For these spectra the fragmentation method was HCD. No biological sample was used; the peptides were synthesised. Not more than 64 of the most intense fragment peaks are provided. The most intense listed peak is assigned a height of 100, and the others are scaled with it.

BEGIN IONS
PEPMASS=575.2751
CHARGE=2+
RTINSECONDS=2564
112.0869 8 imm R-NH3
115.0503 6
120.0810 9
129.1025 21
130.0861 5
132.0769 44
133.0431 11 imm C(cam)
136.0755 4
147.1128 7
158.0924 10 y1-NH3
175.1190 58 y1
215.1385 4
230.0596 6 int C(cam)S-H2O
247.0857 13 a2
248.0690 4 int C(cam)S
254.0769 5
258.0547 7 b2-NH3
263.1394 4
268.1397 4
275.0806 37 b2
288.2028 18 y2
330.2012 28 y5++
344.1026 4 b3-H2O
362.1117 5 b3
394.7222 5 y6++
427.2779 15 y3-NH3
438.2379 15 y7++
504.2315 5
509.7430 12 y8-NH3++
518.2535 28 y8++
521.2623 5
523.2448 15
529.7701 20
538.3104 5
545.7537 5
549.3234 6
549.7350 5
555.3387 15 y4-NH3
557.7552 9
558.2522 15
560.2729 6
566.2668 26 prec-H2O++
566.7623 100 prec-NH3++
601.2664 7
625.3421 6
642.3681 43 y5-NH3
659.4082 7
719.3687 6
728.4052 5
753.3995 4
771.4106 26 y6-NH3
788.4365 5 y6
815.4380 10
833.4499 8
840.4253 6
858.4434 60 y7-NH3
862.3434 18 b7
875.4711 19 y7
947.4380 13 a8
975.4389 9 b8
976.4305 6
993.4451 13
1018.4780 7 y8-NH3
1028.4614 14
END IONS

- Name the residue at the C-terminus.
  R, that is, arginine.

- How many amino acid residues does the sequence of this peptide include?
  9 residues in total.

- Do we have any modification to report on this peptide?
  Yes, carbamidomethylation on C2.

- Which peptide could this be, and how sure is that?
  {"NC(cam)SESQRLR": "very high"}

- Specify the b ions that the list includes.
  b2, b3, b7 and b8.

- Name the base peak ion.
  The peak at m/z 566.7623 comes from prec-NH3++, that is, the whole peptide after loss of ammonia.

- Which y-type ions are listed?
  y1, y2, y5, y6, y7 and y8.